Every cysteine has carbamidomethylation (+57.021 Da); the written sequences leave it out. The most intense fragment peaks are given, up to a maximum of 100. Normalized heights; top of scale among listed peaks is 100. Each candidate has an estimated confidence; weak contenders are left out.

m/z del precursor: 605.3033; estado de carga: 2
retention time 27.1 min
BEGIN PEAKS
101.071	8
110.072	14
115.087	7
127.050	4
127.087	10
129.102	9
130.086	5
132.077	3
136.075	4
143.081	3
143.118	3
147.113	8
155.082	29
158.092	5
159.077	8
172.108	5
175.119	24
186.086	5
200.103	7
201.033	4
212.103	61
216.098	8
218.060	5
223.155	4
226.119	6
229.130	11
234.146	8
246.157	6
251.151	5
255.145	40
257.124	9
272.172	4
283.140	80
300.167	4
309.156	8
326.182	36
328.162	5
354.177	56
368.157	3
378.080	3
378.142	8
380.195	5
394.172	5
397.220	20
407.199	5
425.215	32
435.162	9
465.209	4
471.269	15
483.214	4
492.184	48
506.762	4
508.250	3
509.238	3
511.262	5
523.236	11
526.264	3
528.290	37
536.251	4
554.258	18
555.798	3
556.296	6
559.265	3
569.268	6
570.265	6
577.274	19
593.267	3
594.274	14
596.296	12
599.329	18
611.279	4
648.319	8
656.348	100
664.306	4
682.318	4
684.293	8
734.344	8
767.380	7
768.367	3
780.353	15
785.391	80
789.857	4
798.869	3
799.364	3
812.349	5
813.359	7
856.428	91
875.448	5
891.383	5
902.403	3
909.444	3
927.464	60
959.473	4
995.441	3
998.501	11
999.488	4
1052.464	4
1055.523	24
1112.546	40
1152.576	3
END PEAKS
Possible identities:
  PGGAAAEGAGPGAAR (secure)
Modifications: none
Intensity explained: 72%
Bond coverage: 12 of 14
Protein: Uncharacterized protein C2orf72 (C2orf72, A6NCS6)
Position in protein: 66-80
Order taken from the database: P11-A13
Assignments: 175.119 -> y1, 246.157 -> y2, 471.269 -> y5, 528.290 -> y6, 599.329 -> y7, 300.167 -> y7^2, 656.348 -> y8, 785.391 -> y9, 856.428 -> y10, 927.464 -> y11, 998.501 -> y12, 1055.523 -> y13, 1112.546 -> y14, 155.082 -> b2, 212.103 -> b3, 283.140 -> b4, 354.177 -> b5, 425.215 -> b6, 554.258 -> b7, 611.279 -> b8, 682.318 -> b9, 158.092 -> y1-17, 229.130 -> y2-17, 511.262 -> y6-17, 767.380 -> y9-18, 768.367 -> y9-17, 536.251 -> b7-18, 593.267 -> b8-18, 664.306 -> b9-18, 127.087 -> a2, 255.145 -> a4, 326.182 -> a5, 397.220 -> a6, 526.264 -> a7, 596.296 -> parent-18^2, 115.087 -> int AA-28, 143.081 -> int AA, 186.086 -> int GGA, 200.103 -> int GAA, 226.119 -> int AGP, 257.124 -> int GGAA

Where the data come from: organism=Homo sapiens. The sample: material: colorectal tissue, microdissected cells (FFPE); clinical group: adenoma. Proteolysis was carried out with trypsin. Frag. method: HCD.